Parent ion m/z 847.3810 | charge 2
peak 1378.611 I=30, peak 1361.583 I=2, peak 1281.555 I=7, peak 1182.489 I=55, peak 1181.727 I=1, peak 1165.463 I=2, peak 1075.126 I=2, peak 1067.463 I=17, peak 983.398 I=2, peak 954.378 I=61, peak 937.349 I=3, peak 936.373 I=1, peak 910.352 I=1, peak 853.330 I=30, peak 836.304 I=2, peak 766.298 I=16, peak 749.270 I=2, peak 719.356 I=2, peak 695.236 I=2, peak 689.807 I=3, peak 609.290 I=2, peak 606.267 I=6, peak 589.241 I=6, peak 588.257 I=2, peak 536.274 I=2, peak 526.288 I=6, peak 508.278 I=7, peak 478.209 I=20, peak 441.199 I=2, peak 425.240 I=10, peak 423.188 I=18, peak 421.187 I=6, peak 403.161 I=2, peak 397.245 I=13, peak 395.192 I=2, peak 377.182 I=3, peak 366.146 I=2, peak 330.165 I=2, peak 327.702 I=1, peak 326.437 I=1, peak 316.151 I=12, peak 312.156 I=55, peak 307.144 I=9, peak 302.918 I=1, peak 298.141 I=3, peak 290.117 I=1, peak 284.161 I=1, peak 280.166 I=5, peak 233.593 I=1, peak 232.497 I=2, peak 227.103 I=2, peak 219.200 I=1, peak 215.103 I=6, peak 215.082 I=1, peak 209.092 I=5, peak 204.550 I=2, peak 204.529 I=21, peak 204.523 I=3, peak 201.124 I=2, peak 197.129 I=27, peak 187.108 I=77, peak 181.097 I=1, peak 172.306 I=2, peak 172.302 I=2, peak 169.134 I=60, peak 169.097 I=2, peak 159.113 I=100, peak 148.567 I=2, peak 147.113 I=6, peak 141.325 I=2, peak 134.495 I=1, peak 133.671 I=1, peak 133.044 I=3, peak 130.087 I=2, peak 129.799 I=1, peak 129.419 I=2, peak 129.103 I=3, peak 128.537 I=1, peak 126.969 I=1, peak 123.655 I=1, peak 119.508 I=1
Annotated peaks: 147.113 y1, 307.144 y2, 421.187 y3, 478.209 y4, 606.267 y5, 766.298 y6, 853.330 y7, 954.378 y8, 1067.463 y9, 1182.489 y10, 1281.555 y11, 1378.611 y12, 689.807 y12++, 187.108 b2, 316.151 b3, 129.103 y1-H2O, 130.087 y1-NH3, 290.117 y2-NH3, 589.241 y5-NH3, 749.270 y6-NH3, 836.304 y7-NH3, 936.373 y8-H2O, 937.349 y8-NH3, 1165.463 y10-NH3, 1361.583 y12-NH3, 169.097 b2-H2O, 298.141 b3-H2O, 395.192 b4-H2O, 609.290 b6-H2O, 159.113 a2, 169.134 internal PV-CO, 197.129 internal PV, 209.092 internal EP-H2O, 215.103 internal VD, 227.103 internal EP, 312.156 internal PVD, 330.165 internal DIT, 425.240 internal VEPV, 441.199 internal EPVD, 526.288 internal PVDIT, 133.044 immonium C(cam)
Sequence: SVEPVDITSC(+57.02)QGNC(+57.02)K, probability 0.99
Modifications: carbamidomethylation on C10 and carbamidomethylation on C14; Theoretical neutral mass: 1692.7447 Da; Precursor mass error: +1.6 ppm; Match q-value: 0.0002; Measured neutral mass: 1692.747 Da; Order not fixed by the main ion series: S1-V2

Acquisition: The digestion used trypsin. What were the spectra measured on? Q Exactive.